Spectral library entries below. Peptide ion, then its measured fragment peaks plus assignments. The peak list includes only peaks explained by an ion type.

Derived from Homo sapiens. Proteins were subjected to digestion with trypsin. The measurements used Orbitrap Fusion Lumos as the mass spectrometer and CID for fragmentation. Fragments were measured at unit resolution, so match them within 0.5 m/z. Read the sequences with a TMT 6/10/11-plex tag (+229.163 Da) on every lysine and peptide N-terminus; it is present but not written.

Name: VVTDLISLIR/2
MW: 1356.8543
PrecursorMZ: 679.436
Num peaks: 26
288.27 5 y2+
301.15 17 a1+ or y5++
329.29 21 b1+
428.35 13 b2+
470.36 4 y4-H2O+
601.43 6 y5+
626.29 4 b4-H2O+
644.30 100 b4+
645.27 6 b4+ M+1
670.50 4 precursor-H2O++
714.37 98 y6+
715.41 14 y6+ M+1
757.41 23 b5+
758.49 7 b5+ M+1
870.54 17 b6+
930.53 23 y8+
939.56 18 b7-H2O+
940.69 2 b7-H2O+ M+1
957.56 8 b7+
958.39 4 b7+ M+1
1029.58 43 y9+
1030.47 9 y9+ M+1
1052.60 26 b8-H2O+
1070.65 3 b8+
1183.70 8 b9+
1184.56 3 b9+ M+1
Certainty: 99%

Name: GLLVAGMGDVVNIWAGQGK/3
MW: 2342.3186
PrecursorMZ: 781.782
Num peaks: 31
376.24 23 y1+
433.27 68 y2+
434.21 14 y2+ M+1
561.34 9 y3+
571.72 12 b10++
612.41 11 b4+
618.34 95 y4+
619.30 24 y4+ M+1
672.47 8 y5-NH3+
683.54 7 b5+
689.46 31 y5+
690.39 13 y5+ M+1
735.40 100 b13++
828.35 34 b14++
863.82 32 b15++
875.48 62 y6+
876.49 30 y6+ M+1
956.18 9 b17++
984.70 23 b18++
1043.40 11 b9+
1102.45 12 y8+
1103.49 8 y8+ M+1
1142.62 15 b10+
1143.55 11 b10+ M+1
1201.47 5 y9+
1241.59 13 b11+
1242.72 12 b11+ M+1
1355.67 12 b12+
1356.52 10 b12+ M+1
1468.75 13 b13+
1469.85 12 b13+ M+1
Certainty: 99%

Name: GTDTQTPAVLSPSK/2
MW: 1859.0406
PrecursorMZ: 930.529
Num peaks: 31
376.27 21 y1+
463.23 11 y2+
503.24 78 b3+
504.21 21 b3+ M+1
560.34 100 y3+
561.31 27 y3+ M+1
604.35 9 b4+
647.37 75 y4+
648.34 34 y4+ M+1
704.39 8 a5+
732.32 34 b5+
733.28 19 b5+ M+1
760.46 40 y5+
761.42 24 y5+ M+1
787.48 12 y13++
805.42 54 a6+
815.35 27 b6-H2O+
833.36 52 b6+
834.51 36 b6+ M+1
859.48 10 y6+
1001.45 14 b8+
1027.64 61 y8+
1028.62 49 y8+ M+1
1072.54 6 a9+
1100.57 35 b9+
1128.64 17 y9+
1213.57 37 b10+
1282.62 10 b11-H2O+
1283.62 13 b11-NH3+
1300.59 20 b11+
1357.62 40 y11+
Certainty: 99%

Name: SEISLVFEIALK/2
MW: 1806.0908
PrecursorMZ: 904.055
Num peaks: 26
376.31 60 y1+
446.24 28 b2+
489.34 33 y2+
559.36 24 b3+
560.40 67 y3+
572.47 14 y8-H2O++
628.39 16 b4-H2O+
646.35 34 b4+
673.41 56 y4+
741.38 12 b5-H2O+
759.41 62 b5+
802.63 17 y5+
858.42 100 b6+
859.37 13 b6+ M+1
949.54 65 y6+
950.52 14 y6+ M+1
1005.54 24 b7+
1048.71 45 y7+
1049.84 18 y7+ M+1
1134.64 47 b8+
1161.75 22 y8+
1247.71 32 b9+
1248.82 50 y9+
1318.63 30 b10+
1319.79 17 b10+ M+1
1361.74 17 y10+
Certainty: 99%